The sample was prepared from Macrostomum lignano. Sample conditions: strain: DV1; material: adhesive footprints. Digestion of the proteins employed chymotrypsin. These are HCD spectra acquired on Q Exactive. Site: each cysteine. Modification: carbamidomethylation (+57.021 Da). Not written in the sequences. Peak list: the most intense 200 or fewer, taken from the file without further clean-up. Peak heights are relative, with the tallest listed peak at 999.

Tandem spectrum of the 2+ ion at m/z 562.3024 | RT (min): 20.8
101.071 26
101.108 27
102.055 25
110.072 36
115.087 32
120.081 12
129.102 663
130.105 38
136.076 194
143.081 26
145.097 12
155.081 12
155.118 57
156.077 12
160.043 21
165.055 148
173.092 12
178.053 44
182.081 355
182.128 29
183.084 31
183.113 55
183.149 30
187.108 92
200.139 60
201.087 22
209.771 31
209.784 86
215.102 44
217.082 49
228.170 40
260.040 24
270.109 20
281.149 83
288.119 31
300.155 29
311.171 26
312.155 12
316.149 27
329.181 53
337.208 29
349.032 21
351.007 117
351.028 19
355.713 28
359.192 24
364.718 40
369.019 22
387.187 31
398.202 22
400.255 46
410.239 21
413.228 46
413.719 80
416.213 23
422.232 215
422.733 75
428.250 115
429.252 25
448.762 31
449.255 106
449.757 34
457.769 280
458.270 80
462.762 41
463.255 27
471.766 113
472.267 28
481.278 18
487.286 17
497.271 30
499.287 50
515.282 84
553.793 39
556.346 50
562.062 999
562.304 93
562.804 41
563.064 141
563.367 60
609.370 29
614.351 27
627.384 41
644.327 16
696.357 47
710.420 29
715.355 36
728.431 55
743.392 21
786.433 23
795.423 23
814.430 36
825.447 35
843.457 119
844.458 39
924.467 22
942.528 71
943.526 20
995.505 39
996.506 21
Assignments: 182.081 (y1) | 422.232 (b8^2+) | 136.076 (immonium Y) | 843.457 (b8) | 428.250 (b4) | 471.766 (b9^2+) | 562.304 (prec^2+) | 187.108 (int DV-CO) | 281.149 (y2) | 413.719 (b8-NH3^2+) | 422.733 (b8^2+ iso1) | 942.528 (b9) | 200.139 (b2) | 183.113 (b2-NH3) | 728.431 (b7) | 329.181 (b3) | 556.346 (b5) | 217.082 (int TD) | 696.357 (y6) | 400.255 (a4) | 413.228 (b8-H2O^2+) | 215.102 (int DV) | 462.762 (b9-H2O^2+) | 562.804 (prec^2+ iso1) | 627.384 (b6) | 228.170 (int VK) | 364.718 (b7^2+) | 844.458 (b8 iso1) | 995.505 (y9) | 553.793 (prec-NH3^2+) | 825.447 (b8-H2O) | 387.187 (int ATDV) | 183.084 (y1 iso1) | 288.119 (int ATD) | 710.420 (b7-H2O) | 609.370 (b6-H2O) | 182.128 (b2-H2O) | 300.155 (int AEV) | 472.267 (b9^2+ iso1) | 355.713 (b7-H2O^2+) | 316.149 (int TDV) | 463.255 (b9-NH3^2+) | 101.108 (a1) | 311.171 (b3-H2O) | 429.252 (b4 iso1) | 102.055 (immonium E) | 795.423 (y7) | 416.213 (int KATD) | 924.467 (y8) | 201.087 (int AE) | 410.239 (b4-H2O) | 996.506 (y9 iso1) | 270.109 (int ATD-H2O) | 943.526 (b9 iso1) | 155.081 (int AT-H2O) | 145.097 (int AT-CO) | 173.092 (int AT) | 312.155 (b3-NH3)
Match: KAEVKATDVY (very strong, 99%)
Modifications: none
Mass error: -1.6 ppm
Intensity explained: 46%
Bond coverage: 9 of 9
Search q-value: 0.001